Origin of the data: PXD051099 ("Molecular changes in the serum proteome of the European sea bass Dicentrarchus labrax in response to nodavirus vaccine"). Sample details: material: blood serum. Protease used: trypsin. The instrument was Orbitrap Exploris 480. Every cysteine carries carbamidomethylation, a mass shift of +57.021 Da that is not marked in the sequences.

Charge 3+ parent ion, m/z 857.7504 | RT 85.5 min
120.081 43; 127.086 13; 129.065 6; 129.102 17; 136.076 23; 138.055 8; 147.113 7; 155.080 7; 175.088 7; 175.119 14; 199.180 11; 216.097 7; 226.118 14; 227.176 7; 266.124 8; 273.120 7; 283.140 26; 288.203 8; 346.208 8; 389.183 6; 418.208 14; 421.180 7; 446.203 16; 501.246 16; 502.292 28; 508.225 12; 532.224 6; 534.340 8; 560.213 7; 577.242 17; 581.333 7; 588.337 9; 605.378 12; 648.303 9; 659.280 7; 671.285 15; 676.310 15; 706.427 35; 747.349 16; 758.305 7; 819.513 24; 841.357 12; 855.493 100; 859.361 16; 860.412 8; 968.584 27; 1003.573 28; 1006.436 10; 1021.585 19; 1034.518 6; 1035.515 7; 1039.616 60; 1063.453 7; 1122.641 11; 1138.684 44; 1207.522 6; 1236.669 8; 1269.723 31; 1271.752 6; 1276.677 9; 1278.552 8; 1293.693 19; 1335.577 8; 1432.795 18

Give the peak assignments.
175.119	y1
288.203	y2
534.340	y4
605.378	y5
706.427	y6
819.513	y7
1021.585	y8
1122.641	y9
1236.669	y10
1293.693	y11
266.124	b2
508.225	b5
671.285	b6
859.361	b8
1006.436	b9
1063.453	b10
532.224	b10++
1207.522	b12
1278.552	b13
1335.577	b14
1003.573	y8-H2O
502.292	y8-H2O++
1276.677	y11-NH3
841.357	b8-H2O
421.180	b8-H2O++
659.280	b14-H2O++
129.065	internal GA
216.097	internal NT
273.120	internal GNT
120.081	imm(F)
136.076	imm(Y)

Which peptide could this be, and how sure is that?
1. HQNGAYSTFGSGAGNTW[Oxidation]LTAFVLR, strong, 90%

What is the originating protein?
Alpha-2-macroglobulin (LOC127362163, A0A8P4KEH9), residues 1038 to 1061 (shared; other genes: 11).